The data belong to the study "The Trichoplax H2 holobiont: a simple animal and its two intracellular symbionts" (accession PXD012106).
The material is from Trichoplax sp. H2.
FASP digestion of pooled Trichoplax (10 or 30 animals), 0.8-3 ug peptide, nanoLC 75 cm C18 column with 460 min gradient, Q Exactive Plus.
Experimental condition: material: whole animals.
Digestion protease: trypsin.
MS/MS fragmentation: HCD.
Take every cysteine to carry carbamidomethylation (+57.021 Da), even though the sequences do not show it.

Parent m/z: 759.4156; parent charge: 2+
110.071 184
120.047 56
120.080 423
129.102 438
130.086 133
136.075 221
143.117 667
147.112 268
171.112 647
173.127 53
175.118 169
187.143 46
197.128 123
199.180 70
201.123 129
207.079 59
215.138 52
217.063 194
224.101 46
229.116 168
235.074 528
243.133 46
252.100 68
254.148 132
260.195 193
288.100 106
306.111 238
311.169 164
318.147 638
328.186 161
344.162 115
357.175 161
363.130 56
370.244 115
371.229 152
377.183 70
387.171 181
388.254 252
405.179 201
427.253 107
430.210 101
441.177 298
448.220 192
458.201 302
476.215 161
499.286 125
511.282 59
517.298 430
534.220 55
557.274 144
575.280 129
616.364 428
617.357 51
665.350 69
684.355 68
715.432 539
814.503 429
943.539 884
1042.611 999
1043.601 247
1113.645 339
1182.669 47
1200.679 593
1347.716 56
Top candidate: GIM[Oxidation]SAVEVVVEQLK (near certain)
Modified residues: oxidation on M3; Formula: C66H116N16O22S; Bonds covered: 12 of 13; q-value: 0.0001; Protein: Heat shock protein 60 (TRIADDRAFT_54071, B3RR11); Position in protein: 144-157; Measured neutral mass: 1516.817 Da; Order not fixed by the main ion series: G1-I2
Fragment matches: 129.102 (y(1)-H2O); 130.086 (y(1)-NH3); 143.117 (a(2)); 147.112 (y(1)); 171.112 (b(2)); 201.123 (internal-VE-CO); 207.079 (internal-M[Oxidation]S-CO); 217.063 (internal-M[Oxidation]S-H2O); 229.116 (internal-VE); 235.074 (internal-M[Oxidation]S); 254.148 (b(3)-CH4SO); 260.195 (y(2)); 288.100 (internal-M[Oxidation]SA-H2O); 306.111 (internal-M[Oxidation]SA); 318.147 (b(3)); 328.186 (internal-VEV); 357.175 (internal-VEQ); 370.244 (y(3)-H2O); 371.229 (y(3)-NH3); 377.183 (a(4)); 387.171 (b(4)-H2O); 388.254 (y(3)); 405.179 (b(4)); 427.253 (internal-VEVV); 448.220 (a(5)); 458.201 (b(5)-H2O); 476.215 (b(5)); 499.286 (y(4)-H2O); 511.282 (b(6)-CH4SO); 517.298 (y(4)); 557.274 (b(6)-H2O); 575.280 (b(6)); 616.364 (y(5)); 665.350 (y(12)-H2O++); 715.432 (y(6)); 814.503 (y(7)); 943.539 (y(8)); 1042.611 (y(9)); 1113.645 (y(10)); 1182.669 (y(11)-H2O); 1200.679 (y(11)); 1347.716 (y(12))